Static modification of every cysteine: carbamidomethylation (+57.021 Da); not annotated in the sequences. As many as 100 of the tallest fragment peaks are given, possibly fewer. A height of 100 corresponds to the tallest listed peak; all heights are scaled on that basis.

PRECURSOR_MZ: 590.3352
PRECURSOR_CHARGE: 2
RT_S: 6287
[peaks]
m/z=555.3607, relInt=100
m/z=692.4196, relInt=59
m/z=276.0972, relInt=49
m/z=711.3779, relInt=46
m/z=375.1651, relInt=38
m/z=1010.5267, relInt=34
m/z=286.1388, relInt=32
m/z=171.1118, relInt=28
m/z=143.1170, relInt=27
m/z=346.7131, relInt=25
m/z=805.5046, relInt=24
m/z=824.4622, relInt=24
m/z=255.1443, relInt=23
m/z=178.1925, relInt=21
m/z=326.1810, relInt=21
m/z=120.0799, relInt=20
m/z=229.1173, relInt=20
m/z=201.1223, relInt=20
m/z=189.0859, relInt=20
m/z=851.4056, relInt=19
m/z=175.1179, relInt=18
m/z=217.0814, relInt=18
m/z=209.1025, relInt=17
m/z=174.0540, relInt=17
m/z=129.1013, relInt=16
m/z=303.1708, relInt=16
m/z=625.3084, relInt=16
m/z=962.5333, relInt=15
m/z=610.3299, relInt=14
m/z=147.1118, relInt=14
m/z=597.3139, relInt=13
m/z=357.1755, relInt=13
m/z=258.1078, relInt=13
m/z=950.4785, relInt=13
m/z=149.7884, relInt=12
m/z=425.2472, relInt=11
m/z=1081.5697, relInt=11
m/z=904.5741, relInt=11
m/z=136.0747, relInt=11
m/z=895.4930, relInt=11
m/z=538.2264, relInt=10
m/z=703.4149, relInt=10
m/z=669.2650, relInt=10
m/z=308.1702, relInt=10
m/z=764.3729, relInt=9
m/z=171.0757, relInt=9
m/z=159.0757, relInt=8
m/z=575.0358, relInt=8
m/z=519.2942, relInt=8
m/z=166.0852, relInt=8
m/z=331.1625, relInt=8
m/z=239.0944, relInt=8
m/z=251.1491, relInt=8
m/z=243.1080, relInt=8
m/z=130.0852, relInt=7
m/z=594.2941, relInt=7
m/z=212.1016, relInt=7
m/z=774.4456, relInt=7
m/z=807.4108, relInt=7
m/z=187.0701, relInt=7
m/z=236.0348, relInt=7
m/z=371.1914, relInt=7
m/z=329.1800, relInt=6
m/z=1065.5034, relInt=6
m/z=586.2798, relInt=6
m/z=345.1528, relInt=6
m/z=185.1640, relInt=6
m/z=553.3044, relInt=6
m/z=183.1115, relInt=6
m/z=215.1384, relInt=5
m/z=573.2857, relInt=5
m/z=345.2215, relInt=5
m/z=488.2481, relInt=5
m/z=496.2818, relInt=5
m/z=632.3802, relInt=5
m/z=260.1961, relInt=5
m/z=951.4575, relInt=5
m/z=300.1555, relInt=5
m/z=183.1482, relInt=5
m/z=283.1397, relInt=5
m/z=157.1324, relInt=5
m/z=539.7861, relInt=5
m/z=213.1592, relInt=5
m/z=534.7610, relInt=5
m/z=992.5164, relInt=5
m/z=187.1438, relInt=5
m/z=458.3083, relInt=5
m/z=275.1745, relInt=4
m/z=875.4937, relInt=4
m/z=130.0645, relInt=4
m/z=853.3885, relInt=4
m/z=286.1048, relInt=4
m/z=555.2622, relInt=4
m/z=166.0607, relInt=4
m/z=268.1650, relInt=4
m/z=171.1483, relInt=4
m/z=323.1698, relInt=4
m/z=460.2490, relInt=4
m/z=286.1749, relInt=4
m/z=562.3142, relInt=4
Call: GW(diox)VIHPLGLR
Conf.: 90%
Competing matches: nothing close
PTMs: dioxidation on W2
Precursor error: -0.2 ppm
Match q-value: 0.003
Measured neutral mass: 1178.656 Da
Order taken from the database: G1-W2, G8-L9
Matched peaks: {"y1": 175.1179, "y3": 345.2215, "y4": 458.3083, "y5": 555.3607, "y6": 692.4196, "y6²⁺": 346.7131, "y7": 805.5046, "y8": 904.5741, "b2": 276.0972, "b3": 375.1651, "b4": 488.2481, "b5": 625.3084, "a5": 597.3139, "int(PLG)": 268.1650}

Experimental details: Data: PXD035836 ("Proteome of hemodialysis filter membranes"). The sample analysed here came from Homo sapiens. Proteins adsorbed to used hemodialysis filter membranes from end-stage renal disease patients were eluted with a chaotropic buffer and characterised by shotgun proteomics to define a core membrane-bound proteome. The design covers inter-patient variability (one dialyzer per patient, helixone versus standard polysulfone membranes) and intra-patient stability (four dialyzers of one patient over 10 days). Experimental condition: material: hemodialysis membrane eluate; clinical group: end stage renal disease; treatment: hemodialysis; extract: chaotropic buffer elution; method: Orbitrap Fusion Lumos. Digestion: trypsin. Note that fragmentation was by HCD.